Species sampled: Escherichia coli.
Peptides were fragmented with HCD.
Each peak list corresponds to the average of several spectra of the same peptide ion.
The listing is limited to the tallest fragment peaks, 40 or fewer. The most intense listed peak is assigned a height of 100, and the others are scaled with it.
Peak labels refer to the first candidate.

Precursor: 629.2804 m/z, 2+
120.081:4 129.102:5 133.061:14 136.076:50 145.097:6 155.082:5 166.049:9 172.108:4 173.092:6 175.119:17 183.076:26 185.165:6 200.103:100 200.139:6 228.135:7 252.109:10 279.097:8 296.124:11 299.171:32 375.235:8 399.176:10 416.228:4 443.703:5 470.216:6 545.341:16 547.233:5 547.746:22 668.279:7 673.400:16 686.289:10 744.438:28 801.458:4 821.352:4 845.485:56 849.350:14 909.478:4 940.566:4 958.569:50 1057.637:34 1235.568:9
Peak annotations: [(133.061, "y1 +N"), (296.124, "y2 +Y"), (252.109, "b2 +NH"), (399.176, "b3 +F"), (470.216, "b4 +A"), (686.289, "b6 +SE"), (849.350, "b7 +Y"), (279.097, "y2-NH3"), (668.279, "b6-H2O"), (821.352, "a7"), (120.081, "F immonium"), (136.076, "Y immonium")]
Candidates, best first:
- NHFASEYIYN (99%)
Mods: none
Calculated monoisotopic mass: 1256.5462 Da
Protein match: Bifunctional aldehyde-alcohol dehydrogenase AdhE (adhE, P0A9Q7)
Protein's organism: Escherichia coli